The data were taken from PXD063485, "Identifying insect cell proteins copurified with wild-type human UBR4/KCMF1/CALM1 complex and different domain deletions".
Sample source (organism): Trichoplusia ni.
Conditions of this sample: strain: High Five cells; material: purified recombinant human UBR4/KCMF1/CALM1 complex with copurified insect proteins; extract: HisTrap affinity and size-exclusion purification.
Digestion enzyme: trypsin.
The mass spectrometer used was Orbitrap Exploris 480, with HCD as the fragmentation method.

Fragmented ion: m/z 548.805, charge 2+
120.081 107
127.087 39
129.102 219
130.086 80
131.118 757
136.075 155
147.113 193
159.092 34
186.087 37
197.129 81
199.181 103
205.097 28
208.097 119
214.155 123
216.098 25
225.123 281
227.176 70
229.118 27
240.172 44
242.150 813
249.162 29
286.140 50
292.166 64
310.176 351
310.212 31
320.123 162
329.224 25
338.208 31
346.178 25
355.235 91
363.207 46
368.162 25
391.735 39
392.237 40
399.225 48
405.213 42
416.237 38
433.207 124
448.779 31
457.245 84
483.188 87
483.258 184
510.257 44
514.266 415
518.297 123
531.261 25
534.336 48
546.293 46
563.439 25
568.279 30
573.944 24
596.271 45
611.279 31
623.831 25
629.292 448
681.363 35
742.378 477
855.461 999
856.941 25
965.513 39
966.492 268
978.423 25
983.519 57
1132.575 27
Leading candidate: LQLIDGFYK (99%)
PTMs: none | Elemental formula: C53H81N11O14 | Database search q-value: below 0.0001 | Protein's organism: Trichoplusia ni | Neutral mass: 1095.595 Da | Residues whose order the peaks leave open: none
Labelled peaks:
120.081 107 imm F
127.087 39 ?
129.102 219 y1-H2O
130.086 80 y1-NH3
131.118 757 ?
136.075 155 imm Y
147.113 193 y1
159.092 34 ?
186.087 37 ?
197.129 81 ?
199.181 103 int(LI-CO)
205.097 28 int(GF)
208.097 119 ?
214.155 123 a2
216.098 25 ?
225.123 281 b2-NH3
227.176 70 int(LI)
229.118 27 int(ID)
240.172 44 ?
242.150 813 b2
249.162 29 ?
286.140 50 int(IDG)
292.166 64 y2-H2O
310.176 351 y2
310.212 31 ?
320.123 162 int(DGF)
329.224 25 ?
338.208 31 b3-NH3
346.178 25 ?
355.235 91 b3
363.207 46 ?
368.162 25 int(GFY)
391.735 39 ?
392.237 40 ?
399.225 48 int(LIDG)
405.213 42 ?
416.237 38 ?
433.207 124 int(IDGF)
448.779 31 ?
457.245 84 y3
483.188 87 int(DGFY)
483.258 184 y8-H2O++
510.257 44 ?
514.266 415 y4
518.297 123 ?
531.261 25 ?
534.336 48 ?
546.293 46 ?
563.439 25 ?
568.279 30 ?
573.944 24 ?
596.271 45 ?
611.279 31 y5-H2O
623.831 25 ?
629.292 448 y5
681.363 35 ?
742.378 477 y6
855.461 999 y7
856.941 25 ?
965.513 39 y8-H2O
966.492 268 y8-NH3
978.423 25 ?
983.519 57 y8
1132.575 27 ?